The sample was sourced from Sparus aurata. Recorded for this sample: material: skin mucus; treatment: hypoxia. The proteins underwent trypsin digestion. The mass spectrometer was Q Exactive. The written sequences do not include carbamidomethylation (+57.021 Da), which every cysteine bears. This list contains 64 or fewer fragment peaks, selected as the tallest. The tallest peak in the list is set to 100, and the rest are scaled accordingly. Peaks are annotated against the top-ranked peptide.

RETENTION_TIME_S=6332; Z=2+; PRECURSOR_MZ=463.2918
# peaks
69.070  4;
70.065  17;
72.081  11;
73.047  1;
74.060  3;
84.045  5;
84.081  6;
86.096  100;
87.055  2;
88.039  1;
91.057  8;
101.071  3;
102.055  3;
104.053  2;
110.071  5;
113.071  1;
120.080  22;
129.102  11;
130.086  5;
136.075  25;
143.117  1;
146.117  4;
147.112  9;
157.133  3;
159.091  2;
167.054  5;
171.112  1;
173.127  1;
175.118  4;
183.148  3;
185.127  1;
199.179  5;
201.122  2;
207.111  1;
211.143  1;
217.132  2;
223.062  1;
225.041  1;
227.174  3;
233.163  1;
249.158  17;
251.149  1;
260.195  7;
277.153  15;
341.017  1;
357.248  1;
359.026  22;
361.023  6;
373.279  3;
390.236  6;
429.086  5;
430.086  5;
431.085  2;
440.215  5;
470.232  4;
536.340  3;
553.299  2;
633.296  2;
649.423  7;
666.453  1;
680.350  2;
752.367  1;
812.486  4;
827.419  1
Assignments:
  147.112 y1
  260.195 y2
  373.279 y3
  536.340 y4
  649.423 y5
  812.486 y6
  277.153 b2
  390.236 b3
  553.299 b4
  129.102 y1-H2O
  130.086 y1-NH3
  249.158 a2
  199.179 int(LI-CO)
  227.174 int(LI)
  440.215 int(YLY)
  84.081 K-NH3 immonium
  86.096 L/I immonium
  136.075 Y immonium
Candidate: IYLYLIK, 99%
Share of listed intensity explained: 57%; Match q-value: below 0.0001; Protein: Glycine--tRNA ligase (GARS1, A0A671WH87); Protein positions: 431-437; Measured neutral mass: 924.569 Da